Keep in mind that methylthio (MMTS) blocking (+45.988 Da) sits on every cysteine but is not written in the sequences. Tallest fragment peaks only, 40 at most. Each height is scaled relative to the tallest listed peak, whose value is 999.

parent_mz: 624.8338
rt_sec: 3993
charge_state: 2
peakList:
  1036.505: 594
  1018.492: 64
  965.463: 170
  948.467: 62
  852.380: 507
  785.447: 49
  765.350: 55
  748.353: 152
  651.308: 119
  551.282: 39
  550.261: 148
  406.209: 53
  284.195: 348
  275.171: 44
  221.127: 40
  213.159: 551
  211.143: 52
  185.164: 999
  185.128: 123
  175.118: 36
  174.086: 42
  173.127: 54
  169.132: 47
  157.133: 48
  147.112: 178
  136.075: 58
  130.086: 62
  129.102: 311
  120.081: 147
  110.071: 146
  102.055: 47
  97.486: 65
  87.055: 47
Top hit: VIALSNTGSMGAK (prob. 0.99)
Precursor mass error: -1.1 ppm
Explained intensity: 81%
Bonds covered: 9 of 12
Protein match: S-adenosylmethionine permease SAM3 (SAM3, Q08986)
Residues: 345-357
Neutral mass: 1247.653 Da
Cleavage: one end was not made by the enzyme
Order taken from the database: V1-I2, G8-S9, G11-A12
Interpreted peaks:
ion	m/z
a2	185.164
y11	1036.505
b2	213.159
y9	852.380
b3	284.195
y1-H2O	129.102
y1	147.112
y10	965.463
y6	550.261
IA internal	185.128
y7	651.308
y11-H2O	1018.492
y1-NH3	130.086
y8	765.350
y4	406.209
IA-CO internal	157.133
immonium N	87.055
y3	275.171

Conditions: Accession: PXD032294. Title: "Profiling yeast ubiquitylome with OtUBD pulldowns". Taxonomy: Saccharomyces cerevisiae. Sample conditions: material: whole cell lysate, affinity pulldown eluate; medium: YPD; time: mid-exponential phase. Peptides were produced with trypsin as the protease. Recorded on Q Exactive.